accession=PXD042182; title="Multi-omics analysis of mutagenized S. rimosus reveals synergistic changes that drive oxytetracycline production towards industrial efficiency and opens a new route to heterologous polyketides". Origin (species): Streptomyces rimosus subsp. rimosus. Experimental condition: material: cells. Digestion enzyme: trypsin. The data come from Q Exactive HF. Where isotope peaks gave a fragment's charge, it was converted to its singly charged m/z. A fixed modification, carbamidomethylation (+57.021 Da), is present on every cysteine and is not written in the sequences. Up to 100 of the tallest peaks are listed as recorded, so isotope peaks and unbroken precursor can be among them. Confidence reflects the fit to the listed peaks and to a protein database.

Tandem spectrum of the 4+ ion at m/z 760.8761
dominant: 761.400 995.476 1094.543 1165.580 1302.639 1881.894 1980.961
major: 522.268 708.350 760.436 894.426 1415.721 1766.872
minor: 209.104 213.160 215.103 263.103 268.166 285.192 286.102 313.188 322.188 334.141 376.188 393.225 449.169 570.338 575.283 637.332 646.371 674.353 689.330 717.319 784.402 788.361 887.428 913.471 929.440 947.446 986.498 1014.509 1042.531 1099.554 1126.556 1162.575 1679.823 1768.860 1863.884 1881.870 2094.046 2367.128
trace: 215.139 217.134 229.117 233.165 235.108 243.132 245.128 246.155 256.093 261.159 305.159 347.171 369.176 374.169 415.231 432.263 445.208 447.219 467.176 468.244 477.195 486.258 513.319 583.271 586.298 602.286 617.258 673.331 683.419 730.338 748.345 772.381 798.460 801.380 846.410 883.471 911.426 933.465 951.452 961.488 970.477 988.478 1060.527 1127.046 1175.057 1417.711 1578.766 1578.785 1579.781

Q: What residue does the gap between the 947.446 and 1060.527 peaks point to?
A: The difference is 113.081, which corresponds to leucine or isoleucine (L/I), residue mass 113.084.

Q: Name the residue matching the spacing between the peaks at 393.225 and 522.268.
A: Observed 129.043, residue mass 129.043, matched to glutamate (E).

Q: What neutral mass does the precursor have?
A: 3039.475 Da = 4 × (m/z − 1.00728).

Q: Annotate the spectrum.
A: {"209.10": "internal HA", "213.16": "internal LV", "215.10": "internal DV", "215.14": "internal TL", "233.17": "internal LF-CO", "235.11": "internal FD-CO", "261.16": "internal LF", "263.10": "internal FD", "285.19": "a4", "305.16": "y2-NH3", "313.19": "b4", "322.19": "y2", "376.19": "internal LFD", "393.23": "y3", "467.18": "internal DSTY", "477.20": "internal FDVD", "522.27": "y4", "575.28": "b6", "674.35": "b7", "708.35": "y5", "894.43": "y6", "929.44": "b10-H2O", "947.45": "b10", "995.48": "y7", "1014.51": "b20-H2O++", "1042.53": "b11-H2O", "1060.53": "b11", "1094.54": "y8", "1126.56": "y19++", "1165.58": "y9", "1302.64": "y10", "1415.72": "y11", "1578.79": "y12", "1579.78": "y12 13C", "1679.82": "y13", "1766.87": "y14", "1863.88": "y15-H2O", "1881.89": "y15", "1980.96": "y16", "2094.05": "y17", "2367.13": "y20"}

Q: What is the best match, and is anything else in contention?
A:
1) GAALFDVDGTLVDSTYLHAVTWWEAFR (99%)

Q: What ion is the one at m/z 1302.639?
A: It is y10 at m/z 1302.639: the last 10 residues (HAVTWWEAFR), charge 1+.

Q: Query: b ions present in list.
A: b4, b6, b7, b10 and b11.

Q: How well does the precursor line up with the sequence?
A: Expected m/z 760.8764; deviation -0.5 ppm.

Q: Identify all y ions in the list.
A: y2, y3, y4, y5, y6, y7, y8, y9, y10, y11, y12, y13, y14, y15, y16, y17, y19 and y20.